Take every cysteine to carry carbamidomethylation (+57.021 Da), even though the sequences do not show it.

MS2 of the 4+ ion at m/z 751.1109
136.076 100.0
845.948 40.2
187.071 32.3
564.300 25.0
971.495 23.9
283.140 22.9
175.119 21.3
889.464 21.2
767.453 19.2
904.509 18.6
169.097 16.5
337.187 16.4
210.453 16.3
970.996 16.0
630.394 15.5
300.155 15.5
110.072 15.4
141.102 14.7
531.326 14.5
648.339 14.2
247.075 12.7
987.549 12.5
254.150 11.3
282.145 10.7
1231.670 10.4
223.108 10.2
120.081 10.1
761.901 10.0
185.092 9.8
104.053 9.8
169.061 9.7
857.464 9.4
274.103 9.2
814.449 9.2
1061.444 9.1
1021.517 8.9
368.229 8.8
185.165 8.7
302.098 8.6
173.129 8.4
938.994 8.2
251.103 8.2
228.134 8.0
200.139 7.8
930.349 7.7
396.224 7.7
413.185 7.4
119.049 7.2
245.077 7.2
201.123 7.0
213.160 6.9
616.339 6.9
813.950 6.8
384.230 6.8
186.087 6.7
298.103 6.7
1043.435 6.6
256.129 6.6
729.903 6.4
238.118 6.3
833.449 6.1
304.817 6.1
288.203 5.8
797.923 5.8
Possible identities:
  EGIMDEGESLYSPANIM(ox)LMHHVTAALR | about even, 55%
  EGIMDEGESLYSPANIMLM(ox)HHVTAALR | about even, 45%
The peaks do not settle the modification site.
Species: Escherichia coli | Observed mass: 3000.414 Da
Annotation (best match): 104.053 is imm(M), 110.072 is imm(H), 136.076 is imm(Y), 141.102 is PA-CO internal, 169.061 is b2-H2O, 169.097 is PA internal, 173.129 is SL-CO internal, 175.119 is y1, 185.092 is SP internal, 186.087 is AN internal, 187.071 is b2, 200.139 is NI-CO internal, 201.123 is SL internal, 223.108 is YS-CO internal, 228.134 is NI internal, 238.118 is SPA-H2O internal, 245.077 is DE internal, 247.075 is MD internal, 251.103 is YS internal, 256.129 is SPA internal, 274.103 is GES internal, 282.145 is b3-H2O, 283.140 is PAN internal, 288.203 is y2, 300.155 is b3, 302.098 is DEG internal, 384.230 is y7²⁺, 396.224 is PANI internal, 413.185 is b4-H2O, 531.326 is y5, 564.300 is y15³⁺, 616.339 is y11-CH4SO²⁺, 630.394 is y6, 648.339 is y11²⁺, 729.903 is y13-CH4SO²⁺, 761.901 is y13²⁺, 767.453 is y7, 813.950 is y15-CH4SO²⁺, 814.449 is y15-CH4SO²⁺ isotope, 845.948 is y15²⁺, 857.464 is y16-CH4SO²⁺, 889.464 is y16²⁺, 904.509 is y8, 930.349 is b9-H2O, 938.994 is y17-CH4SO²⁺, 970.996 is y17²⁺, 971.495 is y17²⁺ isotope, 1043.435 is b10-H2O, 1061.444 is b10, 1231.670 is y11-CH4SO

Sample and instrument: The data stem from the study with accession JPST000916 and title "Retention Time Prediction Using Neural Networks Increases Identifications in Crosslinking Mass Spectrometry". The sample was obtained from Escherichia coli. Experimental condition: strain: K-12 BW25113; material: cell lysate (soluble high molecular weight proteome); treatment: crosslinked with disuccinimidyl suberate; extract: SEC fractions pooled, SCX and hSAX fractionation; fraction: SCX 18, hSAX 10. Proteolytic enzyme: trypsin. Data were collected on Q Exactive.